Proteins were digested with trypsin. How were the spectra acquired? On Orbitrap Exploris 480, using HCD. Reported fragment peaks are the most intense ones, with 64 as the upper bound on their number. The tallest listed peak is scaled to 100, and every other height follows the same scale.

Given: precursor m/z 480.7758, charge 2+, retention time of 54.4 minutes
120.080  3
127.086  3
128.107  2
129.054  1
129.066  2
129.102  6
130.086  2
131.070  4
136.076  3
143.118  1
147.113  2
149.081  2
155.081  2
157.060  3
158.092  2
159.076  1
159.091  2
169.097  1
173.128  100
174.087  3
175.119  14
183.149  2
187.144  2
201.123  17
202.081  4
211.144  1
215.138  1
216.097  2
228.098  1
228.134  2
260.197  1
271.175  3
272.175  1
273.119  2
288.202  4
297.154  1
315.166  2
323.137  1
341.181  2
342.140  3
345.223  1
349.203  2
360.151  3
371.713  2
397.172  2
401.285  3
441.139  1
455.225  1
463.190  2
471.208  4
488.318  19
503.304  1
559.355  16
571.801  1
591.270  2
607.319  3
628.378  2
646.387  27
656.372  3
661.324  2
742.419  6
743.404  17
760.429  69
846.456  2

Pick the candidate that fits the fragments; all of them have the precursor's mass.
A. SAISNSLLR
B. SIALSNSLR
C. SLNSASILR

The answer is C. For the b and y ions, the match counts are 5 for A, 4 for B and 9 for C.

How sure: 0.99
Matched peaks: 158.092 (y1-17), 159.076 (int(SA)), 173.128 (a2), 174.087 (int(NS-28)), 175.119 (y1), 201.123 (b2), 202.081 (int(NS)), 228.134 (int(LN)), 271.175 (y2-17), 273.119 (int(NSA)), 288.202 (y2), 297.154 (b3-18), 315.166 (b3), 360.151 (int(NSAS)), 371.713 (y7-18(2+)), 401.285 (y3), 455.225 (b5-18), 488.318 (y4), 559.355 (y5), 628.378 (y6-18), 646.387 (y6), 742.419 (y7-18), 743.404 (y7-17), 760.429 (y7)